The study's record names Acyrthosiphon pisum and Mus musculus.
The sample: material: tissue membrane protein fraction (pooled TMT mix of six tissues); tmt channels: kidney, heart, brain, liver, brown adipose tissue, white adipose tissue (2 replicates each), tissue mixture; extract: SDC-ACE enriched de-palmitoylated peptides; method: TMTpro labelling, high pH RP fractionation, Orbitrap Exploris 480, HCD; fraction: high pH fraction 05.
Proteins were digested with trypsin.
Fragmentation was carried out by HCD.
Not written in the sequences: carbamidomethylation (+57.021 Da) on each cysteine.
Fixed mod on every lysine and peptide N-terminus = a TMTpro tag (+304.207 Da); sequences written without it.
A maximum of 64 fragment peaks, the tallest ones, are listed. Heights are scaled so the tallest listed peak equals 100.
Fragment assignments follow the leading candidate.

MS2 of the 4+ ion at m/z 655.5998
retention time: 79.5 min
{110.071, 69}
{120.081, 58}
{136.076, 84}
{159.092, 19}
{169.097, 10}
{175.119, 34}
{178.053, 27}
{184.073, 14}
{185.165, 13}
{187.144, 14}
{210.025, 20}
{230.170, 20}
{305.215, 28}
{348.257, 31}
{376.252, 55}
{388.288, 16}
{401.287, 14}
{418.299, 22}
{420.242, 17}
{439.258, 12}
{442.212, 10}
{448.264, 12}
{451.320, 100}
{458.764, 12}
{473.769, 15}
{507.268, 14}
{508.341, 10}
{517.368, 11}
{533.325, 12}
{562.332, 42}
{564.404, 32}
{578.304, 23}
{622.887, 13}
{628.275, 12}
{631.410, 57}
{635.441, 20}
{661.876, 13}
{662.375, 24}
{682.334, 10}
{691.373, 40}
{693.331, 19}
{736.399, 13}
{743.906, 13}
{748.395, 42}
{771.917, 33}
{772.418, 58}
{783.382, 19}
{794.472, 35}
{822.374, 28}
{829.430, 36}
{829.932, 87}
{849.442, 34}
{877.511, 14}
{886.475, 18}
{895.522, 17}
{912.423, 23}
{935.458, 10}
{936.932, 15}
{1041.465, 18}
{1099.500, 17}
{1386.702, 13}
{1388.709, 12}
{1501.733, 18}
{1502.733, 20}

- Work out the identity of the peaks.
  451.320 y1+ +K, 564.404 y2+ +I, 635.441 y3+ +A, 661.876 y8++, 771.917 y10++ +GY, 829.430 y11++ +D, 376.252 b1+ +A, 562.332 b2+ +W, 691.373 b3+ +E, 748.395 b4+ +G, 849.442 b5+ +T, 348.257 a1+, 136.076 immonium Y, 159.092 immonium W, 305.215 whole tag, 772.418 y10++ iso1

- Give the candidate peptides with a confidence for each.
  AWEGTLDGYCERELAIK
Confidence: confident
Runners-up: none